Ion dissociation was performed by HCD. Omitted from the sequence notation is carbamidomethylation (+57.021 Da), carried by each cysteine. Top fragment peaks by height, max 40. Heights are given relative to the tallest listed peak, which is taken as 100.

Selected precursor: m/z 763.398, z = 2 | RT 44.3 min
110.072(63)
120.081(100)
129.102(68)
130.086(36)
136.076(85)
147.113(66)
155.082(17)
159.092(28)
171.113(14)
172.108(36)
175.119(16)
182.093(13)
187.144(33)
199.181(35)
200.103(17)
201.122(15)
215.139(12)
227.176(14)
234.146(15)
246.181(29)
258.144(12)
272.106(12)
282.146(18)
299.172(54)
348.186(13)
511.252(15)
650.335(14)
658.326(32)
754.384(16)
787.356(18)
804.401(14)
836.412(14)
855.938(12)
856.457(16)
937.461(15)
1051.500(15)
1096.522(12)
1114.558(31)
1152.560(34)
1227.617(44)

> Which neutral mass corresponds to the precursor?
A neutral mass of 1524.781 Da follows from (m/z − 1.00728) × 2.

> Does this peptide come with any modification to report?
No, nothing to report.

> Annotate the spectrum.
120.081: F immonium, 129.102: y1-H2O, 130.086: y1-NH3, 136.076: Y immonium, 147.113: y1, 171.113: internal-AV, 172.108: a2, 182.093: b2-H2O, 200.103: b2, 234.146: y2, 282.146: b3-NH3, 299.172: b3, 348.186: y3, 511.252: y4, 658.326: y5, 754.384: precursor-H2O++, 787.356: y6, 1096.522: y9-H2O, 1114.558: y9, 1227.617: y10

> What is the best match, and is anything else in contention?
QAVLDVLEFYNSK (high)

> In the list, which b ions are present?
b2 and b3.

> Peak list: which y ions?
y1, y2, y3, y4, y5, y6, y9 and y10.